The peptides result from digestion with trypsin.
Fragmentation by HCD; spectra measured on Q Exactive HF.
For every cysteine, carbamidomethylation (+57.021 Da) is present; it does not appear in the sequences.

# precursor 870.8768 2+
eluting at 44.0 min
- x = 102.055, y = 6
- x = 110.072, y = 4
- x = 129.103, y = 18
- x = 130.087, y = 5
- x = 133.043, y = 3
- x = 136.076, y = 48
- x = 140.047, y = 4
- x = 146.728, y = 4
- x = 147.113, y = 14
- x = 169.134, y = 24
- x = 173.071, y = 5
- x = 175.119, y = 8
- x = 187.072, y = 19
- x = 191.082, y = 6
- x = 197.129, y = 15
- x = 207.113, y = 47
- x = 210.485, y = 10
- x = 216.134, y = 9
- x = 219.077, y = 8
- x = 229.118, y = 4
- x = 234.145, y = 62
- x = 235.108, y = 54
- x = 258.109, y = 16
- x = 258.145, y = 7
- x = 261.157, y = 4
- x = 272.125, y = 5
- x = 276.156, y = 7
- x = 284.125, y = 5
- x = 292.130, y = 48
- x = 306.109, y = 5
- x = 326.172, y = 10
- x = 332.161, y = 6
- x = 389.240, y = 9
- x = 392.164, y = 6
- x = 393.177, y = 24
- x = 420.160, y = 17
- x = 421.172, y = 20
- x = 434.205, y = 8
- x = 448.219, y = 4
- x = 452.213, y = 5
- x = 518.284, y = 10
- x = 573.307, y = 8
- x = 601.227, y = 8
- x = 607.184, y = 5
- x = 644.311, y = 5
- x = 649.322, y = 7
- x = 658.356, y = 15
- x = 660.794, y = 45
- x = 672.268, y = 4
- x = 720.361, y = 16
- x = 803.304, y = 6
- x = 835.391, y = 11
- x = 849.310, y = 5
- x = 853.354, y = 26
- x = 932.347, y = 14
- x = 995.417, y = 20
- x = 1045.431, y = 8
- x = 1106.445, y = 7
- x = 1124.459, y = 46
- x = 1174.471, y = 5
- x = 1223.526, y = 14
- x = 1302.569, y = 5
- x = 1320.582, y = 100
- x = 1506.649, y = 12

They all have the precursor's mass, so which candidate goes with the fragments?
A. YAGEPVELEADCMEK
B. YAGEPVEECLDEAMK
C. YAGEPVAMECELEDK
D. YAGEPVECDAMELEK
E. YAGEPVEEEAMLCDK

The answer is YAGEPVECDAMELEK, option D. Match counts for b and y ions: 11 for A, 10 for B, 9 for C, 16 for D and 10 for E.

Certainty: near certain, 99%
Fragment assignments: y(11) at 1320.58, b(2) at 235.11, b(3) at 292.13, immonium Y at 136.08, a(2) at 207.11, y(9) at 1124.46, y(11)++ at 660.79, a(4) at 393.18, internal PV-CO at 169.13, b(4) at 421.17, y(8) at 995.42, internal GE at 187.07, y(1)-H2O at 129.10, internal AGE at 258.11, y(6) at 720.36, internal PV at 197.13, y(10) at 1223.53, y(1) at 147.11, y(13) at 1506.65, y(7) at 835.39, y(4) at 518.28, internal EPV at 326.17, y(3) at 389.24, internal PVECD at 601.23, y(9)-H2O at 1106.45, y(5) at 649.32, y(2)-H2O at 258.15, y(2) at 276.16, immonium E at 102.06, y(1)-NH3 at 130.09, y(11)-H2O at 1302.57, internal GEP at 284.13, internal VE at 229.12, internal PVECDA at 672.27, immonium C(cam) at 133.04